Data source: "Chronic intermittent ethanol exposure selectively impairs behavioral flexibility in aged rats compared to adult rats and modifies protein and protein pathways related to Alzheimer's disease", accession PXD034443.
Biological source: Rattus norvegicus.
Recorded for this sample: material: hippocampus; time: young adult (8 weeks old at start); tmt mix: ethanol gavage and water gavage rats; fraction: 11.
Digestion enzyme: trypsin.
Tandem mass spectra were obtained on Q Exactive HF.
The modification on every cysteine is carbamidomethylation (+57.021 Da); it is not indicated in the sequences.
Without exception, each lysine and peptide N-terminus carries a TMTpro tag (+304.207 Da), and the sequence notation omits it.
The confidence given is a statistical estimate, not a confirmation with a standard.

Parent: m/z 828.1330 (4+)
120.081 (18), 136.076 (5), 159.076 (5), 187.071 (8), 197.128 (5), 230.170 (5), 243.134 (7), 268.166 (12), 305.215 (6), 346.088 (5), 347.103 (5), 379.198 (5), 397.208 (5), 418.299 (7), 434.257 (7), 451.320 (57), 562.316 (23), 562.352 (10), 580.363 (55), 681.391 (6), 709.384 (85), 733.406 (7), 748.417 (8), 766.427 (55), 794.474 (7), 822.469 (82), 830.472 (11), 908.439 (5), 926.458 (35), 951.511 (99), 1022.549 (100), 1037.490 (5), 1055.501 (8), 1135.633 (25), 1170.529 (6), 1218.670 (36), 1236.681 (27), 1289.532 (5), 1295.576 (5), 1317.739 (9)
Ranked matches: {"EQFIEAITVSAGEDDDDDECGEEK": "99%"}
Mods: only the fixed ones
Calculated monoisotopic mass: 3308.5011 Da
Intensity explained: 92%
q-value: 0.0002
Organism: Rattus norvegicus
Residues whose order the peaks leave open: V9-D17, G21-E22
Matched peaks: 1022.549 -> b6, 951.511 -> b5, 709.384 -> b3, 822.469 -> b4, 451.320 -> y1, 766.427 -> y4, 580.363 -> y2, 1218.670 -> b8-H2O, 926.458 -> y5, 1236.681 -> b8, 1135.633 -> b7, 562.316 -> b2, 120.081 -> F immonium, 562.352 -> y2-H2O, 1317.739 -> b9-H2O, 187.071 -> GE internal, 1055.501 -> y6, 748.417 -> y4-H2O, 794.474 -> a4, 243.134 -> IE internal, 434.257 -> b1, 1170.529 -> y7, 305.215 -> tag ion, 681.391 -> a3, 159.076 -> SA internal, 346.088 -> DDD internal, 347.103 -> ECG internal, 908.439 -> y5-H2O, 1037.490 -> y6-H2O